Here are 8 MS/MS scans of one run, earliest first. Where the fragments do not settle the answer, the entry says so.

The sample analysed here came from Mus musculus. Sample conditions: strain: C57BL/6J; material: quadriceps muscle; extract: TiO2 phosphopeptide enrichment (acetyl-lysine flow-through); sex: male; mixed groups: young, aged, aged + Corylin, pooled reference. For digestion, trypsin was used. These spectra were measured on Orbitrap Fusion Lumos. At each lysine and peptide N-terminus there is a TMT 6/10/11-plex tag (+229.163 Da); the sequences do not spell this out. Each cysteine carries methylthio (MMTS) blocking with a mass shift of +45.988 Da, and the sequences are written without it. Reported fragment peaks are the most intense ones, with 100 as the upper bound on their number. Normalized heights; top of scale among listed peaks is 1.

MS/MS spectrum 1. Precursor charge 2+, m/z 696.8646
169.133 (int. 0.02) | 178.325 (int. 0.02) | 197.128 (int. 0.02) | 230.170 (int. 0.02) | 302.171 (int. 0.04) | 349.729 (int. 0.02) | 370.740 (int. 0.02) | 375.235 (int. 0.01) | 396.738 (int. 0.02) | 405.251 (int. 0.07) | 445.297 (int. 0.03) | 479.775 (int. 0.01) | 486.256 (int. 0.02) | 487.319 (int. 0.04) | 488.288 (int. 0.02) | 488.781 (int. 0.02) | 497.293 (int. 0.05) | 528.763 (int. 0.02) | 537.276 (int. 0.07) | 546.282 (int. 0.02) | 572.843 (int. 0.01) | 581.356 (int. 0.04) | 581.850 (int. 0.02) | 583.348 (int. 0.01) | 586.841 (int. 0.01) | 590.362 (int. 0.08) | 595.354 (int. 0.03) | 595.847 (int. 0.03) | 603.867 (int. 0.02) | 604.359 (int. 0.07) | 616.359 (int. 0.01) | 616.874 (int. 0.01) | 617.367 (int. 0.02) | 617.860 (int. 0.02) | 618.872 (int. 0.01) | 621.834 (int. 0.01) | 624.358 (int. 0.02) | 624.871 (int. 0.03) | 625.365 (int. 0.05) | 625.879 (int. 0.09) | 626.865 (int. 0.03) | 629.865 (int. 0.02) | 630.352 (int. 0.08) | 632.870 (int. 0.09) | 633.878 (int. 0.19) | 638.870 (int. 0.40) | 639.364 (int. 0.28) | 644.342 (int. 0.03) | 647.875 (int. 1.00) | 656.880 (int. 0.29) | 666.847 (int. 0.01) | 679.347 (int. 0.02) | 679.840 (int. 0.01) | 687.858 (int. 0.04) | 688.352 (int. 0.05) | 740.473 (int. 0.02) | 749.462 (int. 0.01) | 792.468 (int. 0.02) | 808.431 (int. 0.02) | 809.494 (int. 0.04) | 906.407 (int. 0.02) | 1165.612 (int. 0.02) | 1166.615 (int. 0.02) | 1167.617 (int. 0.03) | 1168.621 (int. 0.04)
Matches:
  TRPRS[Phospho]PSPVS 70%
  anything else 30%
Labelled peaks: 230.170 intact tag | 302.171 y3 | 405.251 b5-H3PO4++ | 486.256 y5 | 487.319 b2 | 497.293 b7-H3PO4++ | 537.276 b7-H2O++ | 546.282 b7++ | 595.354 b9-H3PO4++ | 644.342 b9++ | 647.875 p-H3PO4++ | 687.858 p-H2O++ | 688.352 p-NH3++ | 740.473 b4 | 808.431 y8-H3PO4 | 809.494 b5-H3PO4 | 906.407 y8

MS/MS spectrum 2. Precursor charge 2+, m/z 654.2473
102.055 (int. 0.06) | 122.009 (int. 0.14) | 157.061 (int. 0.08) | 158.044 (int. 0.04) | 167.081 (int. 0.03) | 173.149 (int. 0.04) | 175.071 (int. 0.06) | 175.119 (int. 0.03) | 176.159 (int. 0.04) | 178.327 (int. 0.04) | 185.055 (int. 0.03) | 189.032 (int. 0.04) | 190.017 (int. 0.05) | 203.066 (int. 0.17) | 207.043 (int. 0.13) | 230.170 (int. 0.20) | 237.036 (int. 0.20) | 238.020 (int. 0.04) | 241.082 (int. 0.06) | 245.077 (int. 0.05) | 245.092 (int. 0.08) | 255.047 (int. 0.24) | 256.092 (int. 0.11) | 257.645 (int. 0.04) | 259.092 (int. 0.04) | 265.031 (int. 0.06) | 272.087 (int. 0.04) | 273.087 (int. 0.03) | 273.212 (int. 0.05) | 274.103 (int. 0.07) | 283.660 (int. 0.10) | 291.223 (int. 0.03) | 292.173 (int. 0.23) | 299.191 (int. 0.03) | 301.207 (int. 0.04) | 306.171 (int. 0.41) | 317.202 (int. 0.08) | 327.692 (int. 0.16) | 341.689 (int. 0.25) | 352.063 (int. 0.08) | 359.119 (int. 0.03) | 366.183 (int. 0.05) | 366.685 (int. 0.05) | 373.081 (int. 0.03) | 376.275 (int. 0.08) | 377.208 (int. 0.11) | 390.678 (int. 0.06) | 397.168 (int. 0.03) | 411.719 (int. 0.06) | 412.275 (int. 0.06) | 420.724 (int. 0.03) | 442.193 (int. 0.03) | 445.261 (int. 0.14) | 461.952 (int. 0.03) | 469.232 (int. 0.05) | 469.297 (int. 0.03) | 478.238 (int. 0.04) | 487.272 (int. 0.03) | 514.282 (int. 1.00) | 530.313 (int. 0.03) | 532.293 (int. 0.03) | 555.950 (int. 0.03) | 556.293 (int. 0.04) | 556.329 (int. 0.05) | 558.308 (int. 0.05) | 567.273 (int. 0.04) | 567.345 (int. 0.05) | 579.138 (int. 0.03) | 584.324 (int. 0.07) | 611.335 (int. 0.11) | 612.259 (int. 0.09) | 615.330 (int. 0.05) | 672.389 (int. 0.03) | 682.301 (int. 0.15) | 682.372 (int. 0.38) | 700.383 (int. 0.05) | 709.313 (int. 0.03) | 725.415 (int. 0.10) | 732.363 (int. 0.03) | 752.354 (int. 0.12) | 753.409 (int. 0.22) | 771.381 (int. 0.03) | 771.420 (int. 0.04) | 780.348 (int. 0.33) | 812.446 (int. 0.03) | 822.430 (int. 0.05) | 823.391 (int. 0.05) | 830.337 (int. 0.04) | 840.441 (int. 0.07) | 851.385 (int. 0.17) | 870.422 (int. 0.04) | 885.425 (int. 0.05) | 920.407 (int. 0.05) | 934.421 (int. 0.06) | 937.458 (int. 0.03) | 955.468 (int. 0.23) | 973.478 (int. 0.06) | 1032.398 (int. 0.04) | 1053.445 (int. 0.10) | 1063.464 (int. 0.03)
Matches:
  SQS[Phospho]PAASDCS 99%
Modifications: phosphorylation on S3
Error: +2.1 ppm
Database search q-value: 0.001
Labelled peaks: 230.170 intact tag | 237.036 y2-H2O | 255.047 y2 | 256.092 int ASD-H2O | 274.103 int ASD | 317.202 b1 | 352.063 y3-H2O | 442.193 int PAASD | 445.261 b2 | 514.282 b3-H3PO4 | 611.335 b4-H3PO4 | 612.259 b3 | 682.372 b5-H3PO4 | 709.313 b4 | 752.354 a5 | 753.409 b6-H3PO4 | 780.348 b5 | 823.391 a6 | 840.441 b7-H3PO4 | 851.385 b6 | 920.407 b7-H2O | 955.468 b8-H3PO4 | 1053.445 b8

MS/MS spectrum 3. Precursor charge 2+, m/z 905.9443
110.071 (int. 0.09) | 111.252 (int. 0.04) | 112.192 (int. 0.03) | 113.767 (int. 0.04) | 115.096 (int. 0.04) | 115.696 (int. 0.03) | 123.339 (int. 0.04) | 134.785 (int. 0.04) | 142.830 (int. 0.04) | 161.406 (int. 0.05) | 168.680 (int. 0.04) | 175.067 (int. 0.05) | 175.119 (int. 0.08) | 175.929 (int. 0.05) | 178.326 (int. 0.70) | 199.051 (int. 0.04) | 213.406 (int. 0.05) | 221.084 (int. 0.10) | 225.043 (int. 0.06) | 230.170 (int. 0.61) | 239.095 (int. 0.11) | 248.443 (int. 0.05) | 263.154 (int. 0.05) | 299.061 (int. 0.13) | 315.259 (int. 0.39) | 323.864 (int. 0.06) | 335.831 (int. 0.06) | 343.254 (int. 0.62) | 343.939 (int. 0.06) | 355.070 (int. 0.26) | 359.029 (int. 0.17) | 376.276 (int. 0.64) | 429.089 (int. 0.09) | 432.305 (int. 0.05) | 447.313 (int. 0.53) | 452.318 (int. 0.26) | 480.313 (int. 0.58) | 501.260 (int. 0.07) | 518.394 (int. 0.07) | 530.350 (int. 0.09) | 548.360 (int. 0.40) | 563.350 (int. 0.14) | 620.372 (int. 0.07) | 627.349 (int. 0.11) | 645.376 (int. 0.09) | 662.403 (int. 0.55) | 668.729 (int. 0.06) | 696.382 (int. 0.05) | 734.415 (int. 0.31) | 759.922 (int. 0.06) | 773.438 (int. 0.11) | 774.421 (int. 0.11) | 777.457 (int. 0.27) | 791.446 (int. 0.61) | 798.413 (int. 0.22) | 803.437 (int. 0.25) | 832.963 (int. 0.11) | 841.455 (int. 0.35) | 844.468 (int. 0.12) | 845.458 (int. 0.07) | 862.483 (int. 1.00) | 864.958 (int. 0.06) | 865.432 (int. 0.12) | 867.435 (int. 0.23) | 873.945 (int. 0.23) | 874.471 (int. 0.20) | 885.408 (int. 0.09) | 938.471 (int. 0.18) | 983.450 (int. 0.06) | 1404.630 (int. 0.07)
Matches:
  IHM[Oxidation]GNCAENTAK picked at isotope +2 99%
Modifications: oxidation on M3
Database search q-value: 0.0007
Labelled peaks: 110.071 imm. H | 230.170 intact tag | 315.259 a1 | 343.254 b1 | 376.276 y1 | 447.313 y2 | 452.318 a2 | 480.313 b2 | 530.350 y3-H2O | 548.360 y3 | 563.350 b3-CH4SO | 620.372 b4-CH4SO | 627.349 b3 | 645.376 y4-NH3 | 662.403 y4 | 734.415 b5-CH4SO | 773.438 y5-H2O | 774.421 y5-NH3 | 791.446 y5 | 798.413 b5 | 844.468 y6-H2O | 845.458 y6-NH3 | 862.483 y6

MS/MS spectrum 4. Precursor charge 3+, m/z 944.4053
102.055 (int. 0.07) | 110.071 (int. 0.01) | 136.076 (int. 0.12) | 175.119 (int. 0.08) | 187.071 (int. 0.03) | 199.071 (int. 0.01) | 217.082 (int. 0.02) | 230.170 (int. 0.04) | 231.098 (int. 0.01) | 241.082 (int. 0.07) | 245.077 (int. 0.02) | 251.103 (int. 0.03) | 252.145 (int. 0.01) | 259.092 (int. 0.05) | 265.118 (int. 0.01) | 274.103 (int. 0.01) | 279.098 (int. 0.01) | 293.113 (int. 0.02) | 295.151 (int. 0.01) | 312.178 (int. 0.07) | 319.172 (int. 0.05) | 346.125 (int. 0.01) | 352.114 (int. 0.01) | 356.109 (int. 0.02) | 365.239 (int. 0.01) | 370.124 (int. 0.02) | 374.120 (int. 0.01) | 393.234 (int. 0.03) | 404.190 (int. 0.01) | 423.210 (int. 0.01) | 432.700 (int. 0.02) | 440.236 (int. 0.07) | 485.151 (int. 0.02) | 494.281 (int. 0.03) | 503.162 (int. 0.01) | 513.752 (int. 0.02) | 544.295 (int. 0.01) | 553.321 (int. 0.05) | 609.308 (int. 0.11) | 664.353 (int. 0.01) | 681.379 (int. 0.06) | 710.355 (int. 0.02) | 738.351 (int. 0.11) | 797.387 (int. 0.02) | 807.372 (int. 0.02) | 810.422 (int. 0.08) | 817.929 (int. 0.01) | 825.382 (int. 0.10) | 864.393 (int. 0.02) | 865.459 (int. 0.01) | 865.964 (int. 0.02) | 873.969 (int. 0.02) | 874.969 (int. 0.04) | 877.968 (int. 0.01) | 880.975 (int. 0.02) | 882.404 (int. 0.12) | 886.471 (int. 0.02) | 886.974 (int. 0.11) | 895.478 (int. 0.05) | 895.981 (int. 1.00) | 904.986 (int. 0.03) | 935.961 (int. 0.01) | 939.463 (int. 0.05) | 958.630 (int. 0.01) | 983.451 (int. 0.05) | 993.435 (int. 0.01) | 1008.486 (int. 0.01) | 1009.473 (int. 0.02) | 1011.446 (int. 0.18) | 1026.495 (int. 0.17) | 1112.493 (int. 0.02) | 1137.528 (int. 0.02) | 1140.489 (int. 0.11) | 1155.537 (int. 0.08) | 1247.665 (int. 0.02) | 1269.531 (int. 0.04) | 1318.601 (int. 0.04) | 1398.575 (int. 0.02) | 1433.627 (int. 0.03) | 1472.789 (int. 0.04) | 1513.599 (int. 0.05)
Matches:
  YTDQ[Deamidated]SGEEEEDYESEEQLQHR 99%
Modifications: deamidation on Q4
Error: +1.7 ppm
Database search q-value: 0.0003
Labelled peaks: 102.055 imm. E | 110.071 imm. H | 136.076 imm. Y | 175.119 y1 | 187.071 int GE | 199.071 int TD-H2O | 217.082 int TD | 230.170 intact tag | 231.098 int EE-CO | 241.082 int EE-H2O | 245.077 int DQ[Deamidated] | 251.103 int DY-CO | 259.092 int EE | 265.118 int YE-CO | 274.103 int Q[Deamidated]SG | 279.098 int DY | 293.113 int YE | 295.151 y2-NH3 | 312.178 y2 | 346.125 int TDQ[Deamidated] | 356.109 int EED-H2O | 365.239 a1 | 374.120 int EED | 393.234 b1 | 423.210 y3-NH3 | 440.236 y3 | 494.281 b2 | 503.162 int EEED | 513.752 y8++ | 553.321 y4 | 609.308 b3 | 664.353 y5-NH3 | 681.379 y5 | 710.355 a4 | 738.351 b4 | 797.387 a5 | 807.372 b5-H2O | 810.422 y6 | 825.382 b5 | 864.393 b6-H2O | 882.404 b6 | 939.463 y7 | 983.451 a7 | 993.435 b7-H2O | 1008.486 y8-H2O | 1009.473 y8-NH3 | 1011.446 b7 | 1026.495 y8 | 1112.493 a8 | 1137.528 y9-H2O | 1140.489 b8 | 1155.537 y9 | 1269.531 b9 | 1318.601 y10 | 1398.575 b10 | 1433.627 y11 | 1513.599 b11

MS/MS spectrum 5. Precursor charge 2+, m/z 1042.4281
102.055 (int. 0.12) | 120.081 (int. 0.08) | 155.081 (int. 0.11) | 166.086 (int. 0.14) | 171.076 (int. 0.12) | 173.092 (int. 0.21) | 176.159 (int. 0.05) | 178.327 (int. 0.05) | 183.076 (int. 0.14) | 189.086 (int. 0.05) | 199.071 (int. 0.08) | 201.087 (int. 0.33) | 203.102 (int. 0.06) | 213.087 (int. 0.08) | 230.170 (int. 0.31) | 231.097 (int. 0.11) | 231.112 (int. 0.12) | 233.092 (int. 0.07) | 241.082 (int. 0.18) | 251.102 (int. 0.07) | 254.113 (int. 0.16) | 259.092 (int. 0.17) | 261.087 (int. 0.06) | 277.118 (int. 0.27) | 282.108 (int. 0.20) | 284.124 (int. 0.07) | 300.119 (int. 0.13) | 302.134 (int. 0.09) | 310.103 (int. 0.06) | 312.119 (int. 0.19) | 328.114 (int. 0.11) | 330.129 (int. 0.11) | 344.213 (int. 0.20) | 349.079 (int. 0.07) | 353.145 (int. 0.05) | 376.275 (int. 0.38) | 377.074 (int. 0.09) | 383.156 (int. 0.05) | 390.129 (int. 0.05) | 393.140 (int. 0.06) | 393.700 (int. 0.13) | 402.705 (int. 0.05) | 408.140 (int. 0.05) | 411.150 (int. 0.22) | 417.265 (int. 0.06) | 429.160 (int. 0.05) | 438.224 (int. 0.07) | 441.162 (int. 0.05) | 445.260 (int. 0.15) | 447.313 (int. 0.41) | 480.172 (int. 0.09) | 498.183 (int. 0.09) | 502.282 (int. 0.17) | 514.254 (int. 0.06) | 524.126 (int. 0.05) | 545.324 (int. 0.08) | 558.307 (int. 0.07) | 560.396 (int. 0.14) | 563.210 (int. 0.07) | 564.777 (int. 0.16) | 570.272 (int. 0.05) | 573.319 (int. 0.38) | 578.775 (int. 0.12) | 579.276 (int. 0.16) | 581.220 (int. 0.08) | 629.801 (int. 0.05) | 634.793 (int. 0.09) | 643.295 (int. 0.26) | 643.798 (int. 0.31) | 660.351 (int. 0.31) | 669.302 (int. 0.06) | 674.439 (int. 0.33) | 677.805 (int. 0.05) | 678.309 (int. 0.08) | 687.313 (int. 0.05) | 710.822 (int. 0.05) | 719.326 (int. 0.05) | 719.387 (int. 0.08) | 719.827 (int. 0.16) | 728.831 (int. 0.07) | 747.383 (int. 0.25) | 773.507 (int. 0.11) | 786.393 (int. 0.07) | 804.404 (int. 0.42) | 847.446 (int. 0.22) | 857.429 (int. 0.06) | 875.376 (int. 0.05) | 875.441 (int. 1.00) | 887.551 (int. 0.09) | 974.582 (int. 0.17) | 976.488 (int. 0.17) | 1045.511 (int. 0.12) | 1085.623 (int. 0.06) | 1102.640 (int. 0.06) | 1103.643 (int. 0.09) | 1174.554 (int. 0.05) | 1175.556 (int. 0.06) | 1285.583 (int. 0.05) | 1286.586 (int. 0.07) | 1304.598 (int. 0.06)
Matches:
  NTGASSGATS[Phospho]EESTEAEF 50%
  NTGASSGATSEES[Phospho]TEAEF 35%
  NTGASSGATSEEST[Phospho]EAEF 15%
The doubt is over which residue is modified.
Labelled peaks (best match): 102.055 imm. E | 120.081 imm. F | 166.086 y1 | 230.170 intact tag | 277.118 y2-H2O | 284.124 int TEA-H2O | 302.134 int TEA | 312.119 int EAE-H2O | 330.129 int EAE | 344.213 b1 | 417.265 a2 | 445.260 b2 | 502.282 b3 | 545.324 a4 | 573.319 b4 | 660.351 b5 | 719.387 a6 | 747.383 b6 | 786.393 b7-H2O | 804.404 b7 | 847.446 a8 | 857.429 b8-H2O | 875.441 b8 | 976.488 b9 | 1045.511 b10-H3PO4 | 1174.554 b11-H3PO4 | 1175.556 b11-H3PO4 isotope

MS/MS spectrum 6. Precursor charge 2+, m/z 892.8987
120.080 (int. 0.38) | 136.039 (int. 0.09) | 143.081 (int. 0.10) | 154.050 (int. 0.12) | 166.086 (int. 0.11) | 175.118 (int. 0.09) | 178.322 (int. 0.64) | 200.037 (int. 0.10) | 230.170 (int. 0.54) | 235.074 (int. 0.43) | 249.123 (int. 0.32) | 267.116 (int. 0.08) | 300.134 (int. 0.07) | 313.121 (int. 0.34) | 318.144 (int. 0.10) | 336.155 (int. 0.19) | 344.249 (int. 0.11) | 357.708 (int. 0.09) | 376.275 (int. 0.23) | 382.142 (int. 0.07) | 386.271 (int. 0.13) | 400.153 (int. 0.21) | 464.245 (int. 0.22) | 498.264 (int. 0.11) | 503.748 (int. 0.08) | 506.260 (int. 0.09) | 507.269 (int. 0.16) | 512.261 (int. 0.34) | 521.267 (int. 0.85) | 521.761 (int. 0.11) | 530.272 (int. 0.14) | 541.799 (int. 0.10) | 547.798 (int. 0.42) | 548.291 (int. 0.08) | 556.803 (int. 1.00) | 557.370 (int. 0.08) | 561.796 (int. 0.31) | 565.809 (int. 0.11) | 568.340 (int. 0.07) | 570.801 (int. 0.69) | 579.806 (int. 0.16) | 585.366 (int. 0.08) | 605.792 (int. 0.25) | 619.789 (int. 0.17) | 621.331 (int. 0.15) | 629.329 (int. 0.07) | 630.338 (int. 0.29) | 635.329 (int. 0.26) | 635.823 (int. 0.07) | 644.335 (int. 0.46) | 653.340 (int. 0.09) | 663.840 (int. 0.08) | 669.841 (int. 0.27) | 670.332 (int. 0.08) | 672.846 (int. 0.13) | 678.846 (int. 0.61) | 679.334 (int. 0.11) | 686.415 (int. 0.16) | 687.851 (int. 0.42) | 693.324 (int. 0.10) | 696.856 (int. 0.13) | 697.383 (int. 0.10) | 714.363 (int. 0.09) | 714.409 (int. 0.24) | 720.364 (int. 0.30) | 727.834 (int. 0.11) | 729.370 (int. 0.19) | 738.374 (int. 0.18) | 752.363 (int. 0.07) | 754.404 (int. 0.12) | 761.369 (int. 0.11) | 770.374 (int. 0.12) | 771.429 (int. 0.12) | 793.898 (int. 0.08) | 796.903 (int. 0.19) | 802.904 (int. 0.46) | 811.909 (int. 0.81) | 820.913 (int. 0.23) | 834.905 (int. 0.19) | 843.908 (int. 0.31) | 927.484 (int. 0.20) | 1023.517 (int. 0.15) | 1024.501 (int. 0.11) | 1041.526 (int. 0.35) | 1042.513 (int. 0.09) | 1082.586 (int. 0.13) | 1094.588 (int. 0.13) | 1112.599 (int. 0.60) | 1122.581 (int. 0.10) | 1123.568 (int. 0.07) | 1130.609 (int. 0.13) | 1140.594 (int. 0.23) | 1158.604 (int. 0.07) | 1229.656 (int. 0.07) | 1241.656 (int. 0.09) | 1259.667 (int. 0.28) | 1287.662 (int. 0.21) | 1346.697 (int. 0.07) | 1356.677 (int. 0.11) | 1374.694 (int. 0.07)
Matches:
  RAGAEGSS[Phospho]NVFSM[Oxidation]F 65%
  RAGAEGS[Phospho]SNVFSM[Oxidation]F 30%
The doubt is over which residue is modified.
Labelled peaks (best match): 120.080 imm. F | 166.086 y1 | 230.170 intact tag | 249.123 y2-CH4SO | 313.121 y2 | 336.155 y3-CH4SO | 382.142 y3-H2O | 386.271 b1 | 400.153 y3 | 464.245 b8-H3PO4++ | 521.267 b9-H3PO4++ | 557.370 a4 | 568.340 b4-NH3 | 570.801 b10-H3PO4++ | 585.366 b4 | 619.789 b10++ | 644.335 b11-H3PO4++ | 686.415 a5 | 687.851 b12-H3PO4++ | 693.324 b11++ | 697.383 b5-NH3 | 714.409 b5 | 727.834 b12-H2O++ | 754.404 b6-NH3 | 761.369 b13-H3PO4++ | 771.429 b6 | 843.908 p-H3PO4++ | 927.484 b8-H3PO4 | 1041.526 b9-H3PO4 | 1140.594 b10-H3PO4 | 1287.662 b11-H3PO4 | 1374.694 b12-H3PO4

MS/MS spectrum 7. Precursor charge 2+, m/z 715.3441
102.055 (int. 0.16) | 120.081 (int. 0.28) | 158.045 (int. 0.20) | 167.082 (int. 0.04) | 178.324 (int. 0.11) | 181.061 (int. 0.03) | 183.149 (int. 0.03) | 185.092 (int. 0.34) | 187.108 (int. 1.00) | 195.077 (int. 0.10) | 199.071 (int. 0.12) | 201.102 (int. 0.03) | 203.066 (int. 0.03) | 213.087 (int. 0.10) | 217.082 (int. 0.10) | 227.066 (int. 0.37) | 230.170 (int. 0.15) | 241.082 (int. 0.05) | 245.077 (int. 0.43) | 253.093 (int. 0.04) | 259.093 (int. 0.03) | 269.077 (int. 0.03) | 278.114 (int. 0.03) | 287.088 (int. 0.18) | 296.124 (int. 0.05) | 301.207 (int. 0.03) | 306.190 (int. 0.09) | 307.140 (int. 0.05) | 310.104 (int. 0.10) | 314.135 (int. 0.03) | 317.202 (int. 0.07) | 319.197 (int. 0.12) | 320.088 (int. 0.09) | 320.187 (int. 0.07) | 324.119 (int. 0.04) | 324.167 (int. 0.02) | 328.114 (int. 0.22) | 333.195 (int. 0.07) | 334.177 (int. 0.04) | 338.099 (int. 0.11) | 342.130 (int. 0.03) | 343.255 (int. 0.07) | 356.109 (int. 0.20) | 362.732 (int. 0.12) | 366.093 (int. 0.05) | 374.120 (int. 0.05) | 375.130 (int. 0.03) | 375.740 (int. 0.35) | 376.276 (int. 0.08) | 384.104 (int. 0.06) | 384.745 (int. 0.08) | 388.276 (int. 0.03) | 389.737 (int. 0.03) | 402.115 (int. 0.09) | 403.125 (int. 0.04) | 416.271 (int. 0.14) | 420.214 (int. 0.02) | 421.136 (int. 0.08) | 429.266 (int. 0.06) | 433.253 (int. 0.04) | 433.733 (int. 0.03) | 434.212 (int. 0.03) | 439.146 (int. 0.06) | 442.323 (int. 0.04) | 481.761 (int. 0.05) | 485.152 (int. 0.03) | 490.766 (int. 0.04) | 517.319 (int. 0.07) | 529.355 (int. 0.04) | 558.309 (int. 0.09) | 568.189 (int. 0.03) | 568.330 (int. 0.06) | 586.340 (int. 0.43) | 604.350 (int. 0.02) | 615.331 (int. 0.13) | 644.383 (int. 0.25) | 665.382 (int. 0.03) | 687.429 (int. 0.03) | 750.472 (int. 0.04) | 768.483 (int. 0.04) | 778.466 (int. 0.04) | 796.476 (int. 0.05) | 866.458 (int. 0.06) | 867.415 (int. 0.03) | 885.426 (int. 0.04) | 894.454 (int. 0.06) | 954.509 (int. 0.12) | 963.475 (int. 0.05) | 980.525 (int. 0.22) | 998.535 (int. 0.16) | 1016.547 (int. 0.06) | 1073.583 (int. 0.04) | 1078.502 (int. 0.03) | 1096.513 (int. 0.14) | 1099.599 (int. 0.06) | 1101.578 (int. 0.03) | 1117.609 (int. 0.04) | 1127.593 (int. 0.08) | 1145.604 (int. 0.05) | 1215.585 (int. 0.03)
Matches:
  SVTS[Phospho]PISDFPA 98%
Modifications: phosphorylation on S4
Error: -0.3 ppm
Labelled peaks: 120.081 imm. F | 187.108 y2 | 230.170 intact tag | 317.202 b1 | 334.177 y3 | 388.276 a2 | 416.271 b2 | 517.319 b3 | 586.340 b4-H3PO4 | 796.476 b6-H3PO4 | 866.458 a6 | 894.454 b6 | 963.475 b7-H2O | 998.535 b8-H3PO4 | 1078.502 b8-H2O | 1096.513 b8 | 1145.604 b9-H3PO4

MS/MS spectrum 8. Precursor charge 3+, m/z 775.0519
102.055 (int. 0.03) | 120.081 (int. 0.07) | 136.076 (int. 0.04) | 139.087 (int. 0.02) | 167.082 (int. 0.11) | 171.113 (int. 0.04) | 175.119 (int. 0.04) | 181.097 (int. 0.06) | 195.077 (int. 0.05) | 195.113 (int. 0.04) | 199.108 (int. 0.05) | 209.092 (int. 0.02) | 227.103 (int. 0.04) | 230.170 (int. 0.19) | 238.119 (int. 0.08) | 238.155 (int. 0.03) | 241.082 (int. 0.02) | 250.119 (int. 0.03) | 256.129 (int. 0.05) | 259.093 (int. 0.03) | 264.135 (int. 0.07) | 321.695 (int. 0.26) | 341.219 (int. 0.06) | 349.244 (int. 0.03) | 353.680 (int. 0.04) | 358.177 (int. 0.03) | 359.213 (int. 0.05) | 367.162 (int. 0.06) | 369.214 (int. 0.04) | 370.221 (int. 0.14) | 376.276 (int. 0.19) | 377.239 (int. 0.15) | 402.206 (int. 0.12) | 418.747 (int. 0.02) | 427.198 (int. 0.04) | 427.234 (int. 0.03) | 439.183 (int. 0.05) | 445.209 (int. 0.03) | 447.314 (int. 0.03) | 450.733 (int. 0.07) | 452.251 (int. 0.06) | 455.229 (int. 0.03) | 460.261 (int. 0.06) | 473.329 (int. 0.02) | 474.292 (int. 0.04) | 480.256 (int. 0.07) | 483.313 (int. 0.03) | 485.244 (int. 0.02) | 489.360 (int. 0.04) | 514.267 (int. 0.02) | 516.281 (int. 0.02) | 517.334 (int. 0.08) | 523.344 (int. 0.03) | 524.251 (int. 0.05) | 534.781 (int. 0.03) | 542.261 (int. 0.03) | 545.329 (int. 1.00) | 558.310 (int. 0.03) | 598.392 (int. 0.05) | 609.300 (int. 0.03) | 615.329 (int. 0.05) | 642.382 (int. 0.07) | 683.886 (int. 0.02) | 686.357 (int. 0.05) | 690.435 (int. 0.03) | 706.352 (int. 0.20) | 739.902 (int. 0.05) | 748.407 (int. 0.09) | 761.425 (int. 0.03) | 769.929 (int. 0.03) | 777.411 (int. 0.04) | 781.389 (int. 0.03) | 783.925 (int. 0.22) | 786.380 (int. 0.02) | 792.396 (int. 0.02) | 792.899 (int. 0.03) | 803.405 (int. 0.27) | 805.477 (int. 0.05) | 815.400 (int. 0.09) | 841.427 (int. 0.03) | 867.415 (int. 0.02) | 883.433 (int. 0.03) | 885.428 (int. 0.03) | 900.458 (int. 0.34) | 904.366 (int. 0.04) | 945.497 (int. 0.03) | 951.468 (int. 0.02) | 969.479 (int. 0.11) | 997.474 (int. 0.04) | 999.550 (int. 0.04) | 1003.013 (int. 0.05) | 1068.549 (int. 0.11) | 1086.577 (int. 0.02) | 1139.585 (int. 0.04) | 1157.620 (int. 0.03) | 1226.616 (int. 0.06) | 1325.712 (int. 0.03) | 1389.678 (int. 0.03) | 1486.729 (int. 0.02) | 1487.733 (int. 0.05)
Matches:
  FPAPPPYSAVS[Phospho]PPPEAFSR 99%
Modifications: phosphorylation on S11
Error: +2.1 ppm
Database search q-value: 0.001
Labelled peaks: 102.055 imm. E | 120.081 imm. F | 136.076 imm. Y | 171.113 int AV | 175.119 y1 | 195.113 int PP | 199.108 int PE-CO | 209.092 int PE-H2O | 227.103 int PE | 230.170 intact tag | 349.244 a1 | 353.680 y6++ | 358.177 int PPY | 377.239 b1 | 402.206 y7++ | 445.209 int PPYS | 450.733 y8++ | 455.229 int PPPY | 474.292 b2 | 480.256 y4 | 485.244 y9-H3PO4++ | 517.334 a3 | 534.781 y10-H3PO4++ | 542.261 int PPPYS | 545.329 b3 | 609.300 y5 | 642.382 b4 | 706.352 y6 | 786.380 y7-NH3 | 792.396 y15-H3PO4++ | 792.899 y15-H3PO4++ isotope | 803.405 y7 | 883.433 y8-NH3 | 900.458 y8 | 969.479 y9-H3PO4 | 999.550 b7 | 1068.549 y10-H3PO4 | 1086.577 b8 | 1139.585 y11-H3PO4 | 1157.620 b9 | 1226.616 y12-H3PO4 | 1325.712 b11-H3PO4 | 1389.678 y13-H3PO4 | 1486.729 y14-H3PO4